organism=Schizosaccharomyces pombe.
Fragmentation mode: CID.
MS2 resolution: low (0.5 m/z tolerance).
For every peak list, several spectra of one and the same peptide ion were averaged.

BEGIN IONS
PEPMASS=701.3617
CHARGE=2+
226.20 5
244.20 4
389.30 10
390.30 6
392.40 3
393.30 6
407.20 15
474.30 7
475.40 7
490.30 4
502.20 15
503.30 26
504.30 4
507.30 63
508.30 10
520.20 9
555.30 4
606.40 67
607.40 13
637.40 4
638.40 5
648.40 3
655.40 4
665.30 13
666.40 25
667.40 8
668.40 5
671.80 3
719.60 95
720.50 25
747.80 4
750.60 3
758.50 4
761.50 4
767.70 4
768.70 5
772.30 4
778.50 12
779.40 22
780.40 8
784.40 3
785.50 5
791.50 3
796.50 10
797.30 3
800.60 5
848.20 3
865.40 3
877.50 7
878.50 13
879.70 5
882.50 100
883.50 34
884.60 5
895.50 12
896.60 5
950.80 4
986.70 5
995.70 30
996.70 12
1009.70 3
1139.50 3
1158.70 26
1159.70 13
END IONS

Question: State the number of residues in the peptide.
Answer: Length: 11 residues.

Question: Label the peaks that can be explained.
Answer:
393.30 → y3 +FAR
507.30 → y4 +N
606.40 → y5 +V
719.60 → y6 +L
882.50 → y7 +Y
995.70 → y8 +L
1158.70 → y9 +Y
637.40 → y10++ +D
244.20 → b2 +QD
407.20 → b3 +Y
520.20 → b4 +L
796.50 → b6 +YL
895.50 → b7 +V
490.30 → y4-NH3
226.20 → b2-H2O
389.30 → b3-H2O
502.20 → b4-H2O
503.30 → b4-NH3
665.30 → b5-H2O
666.40 → b5-NH3
778.50 → b6-H2O
779.40 → b6-NH3
877.50 → b7-H2O
878.50 → b7-NH3
1139.50 → b9-NH3
655.40 → a5
504.30 → b4-NH3 13C
508.30 → y4 13C
607.40 → y5 13C
667.40 → b5-NH3 13C
720.50 → y6 13C
780.40 → b6-NH3 13C
883.50 → y7 13C
896.60 → b7 13C
996.70 → y8 13C
1159.70 → y9 13C

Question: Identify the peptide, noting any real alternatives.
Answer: QDYLYLVNFAR - secure

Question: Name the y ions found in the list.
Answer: y3, y4, y5, y6, y7, y8, y9 and y10.

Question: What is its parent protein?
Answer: Putative hydroxymethylpyrimidine/phosphomethylpyrimidine kinase 2 (SPBP8B7.18c, O94266), residues 365 to 375.

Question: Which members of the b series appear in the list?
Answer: b2, b3, b4, b6 and b7.